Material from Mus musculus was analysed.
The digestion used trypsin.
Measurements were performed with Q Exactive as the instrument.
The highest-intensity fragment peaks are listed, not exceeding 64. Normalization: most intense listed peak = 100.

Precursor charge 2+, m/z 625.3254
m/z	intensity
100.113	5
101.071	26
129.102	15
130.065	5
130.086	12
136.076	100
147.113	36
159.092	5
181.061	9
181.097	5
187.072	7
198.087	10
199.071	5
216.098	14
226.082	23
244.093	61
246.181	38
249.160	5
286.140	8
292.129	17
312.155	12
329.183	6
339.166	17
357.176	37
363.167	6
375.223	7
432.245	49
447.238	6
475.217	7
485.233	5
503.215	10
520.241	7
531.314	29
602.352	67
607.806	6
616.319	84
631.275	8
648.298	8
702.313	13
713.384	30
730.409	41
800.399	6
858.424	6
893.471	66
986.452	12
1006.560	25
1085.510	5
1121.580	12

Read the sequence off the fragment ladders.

Precursor at m/z 625.3254 and 2+, hence neutral mass 1248.636 Da.

y ladder as read from the C-terminus, with water plus a proton (19.018) as the base:
y1 147.113: +128.095 = K
y2 246.181: +99.068 = V
y3 375.223: +129.042 = E
y4 432.245: +57.022 = G
y5 531.314: +99.069 = V
y6 602.352: +71.038 = A
y7 730.409: +128.057 = Q
y8 893.471: +163.062 = Y
y9 1006.560: +113.089 = L/I
y10 1121.580: +115.020 = D
Subtract the last y ion from the whole peptide (MH+): 128.06 = Q

Take a proton (1.007) as the start and read the b series from the N-terminus:
b2 244.093: +243.086 = perhaps D + Q, or E + N, or G + W (order unknown)
b3 357.176: +113.083 = L/I
b4 520.241: +163.065 = Y
b5 648.298: +128.057 = Q

Match: QDIYQAVGEVK, calculated mass 1248.635 Da. The steps do not tell L from I, so the letters chosen there are not shown by the ladders.

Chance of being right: 0.99
Peak annotations: a1 at 101.071; y1-H2O at 129.102; y1-NH3 at 130.086; immonium Y at 136.076; y1 at 147.113; internal-GE at 187.072; a2 at 216.098; b2-H2O at 226.082; b2 at 244.093; y2 at 246.181; internal-VGE at 286.140; internal-YQ at 292.129; a3 at 329.183; b3-H2O at 339.166; b3 at 357.176; internal-YQA at 363.167; y3 at 375.223; y4 at 432.245; y8²⁺ at 447.238; b4-NH3 at 503.215; b4 at 520.241; y5 at 531.314; y6 at 602.352; precursor-H2O²⁺ at 616.319; b5-NH3 at 631.275; b5 at 648.298; b6-NH3 at 702.313; y7-NH3 at 713.384; y7 at 730.409; b7-H2O at 800.399; y8 at 893.471; b9-H2O at 986.452; y9 at 1006.560; y10 at 1121.580